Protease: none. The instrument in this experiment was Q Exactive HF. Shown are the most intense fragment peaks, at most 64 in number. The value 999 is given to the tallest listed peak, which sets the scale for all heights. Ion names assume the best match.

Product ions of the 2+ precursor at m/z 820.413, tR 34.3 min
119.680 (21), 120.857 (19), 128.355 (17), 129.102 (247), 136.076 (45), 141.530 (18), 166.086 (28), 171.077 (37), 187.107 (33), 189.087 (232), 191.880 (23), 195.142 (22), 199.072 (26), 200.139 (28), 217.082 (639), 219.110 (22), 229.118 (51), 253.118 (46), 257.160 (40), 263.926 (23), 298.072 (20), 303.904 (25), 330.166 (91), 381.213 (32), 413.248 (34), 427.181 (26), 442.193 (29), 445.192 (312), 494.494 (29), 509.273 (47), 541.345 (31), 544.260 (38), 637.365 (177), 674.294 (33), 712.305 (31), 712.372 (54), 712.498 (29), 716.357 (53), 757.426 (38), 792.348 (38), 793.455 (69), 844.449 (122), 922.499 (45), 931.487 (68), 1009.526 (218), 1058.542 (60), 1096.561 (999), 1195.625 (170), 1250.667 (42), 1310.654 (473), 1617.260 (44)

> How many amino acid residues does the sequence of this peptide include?
Peptide length = 16 residues.

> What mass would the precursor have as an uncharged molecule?
1638.811 Da, the result of (m/z minus 1.00728) times 2.

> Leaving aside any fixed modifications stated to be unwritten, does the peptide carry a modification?
No, none.

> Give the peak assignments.
166.086 [y1 +F]; 253.118 [y2 +S]; 381.213 [y3 +K]; 509.273 [y5 +GA]; 637.365 [y6 +K]; 793.455 [y8 +GV]; 922.499 [y9 +E]; 1009.526 [y10 +S]; 1096.561 [y11 +S]; 1195.625 [y12 +V]; 1310.654 [y13 +D]; 712.372 [y14^2 +I]; 217.082 [b2 +SE]; 330.166 [b3 +I]; 445.192 [b4 +D]; 544.260 [b5 +V]; 199.072 [b2-H2O]; 427.181 [b4-H2O]; 189.087 [a2]; 187.107 [VS internal]; 200.139 [AK internal]; 229.118 [ID internal]; 257.160 [KGA internal]

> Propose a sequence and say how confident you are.
SEIDVSSEGVKGAKSF - 0.99

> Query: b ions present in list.
b2, b3, b4 and b5.

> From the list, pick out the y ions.
y1, y2, y3, y5, y6, y8, y9, y10, y11, y12, y13 and y14.

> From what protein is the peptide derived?
EF-hand domain-containing protein D2 (EFHD2, Q96C19), residues 178 to 193.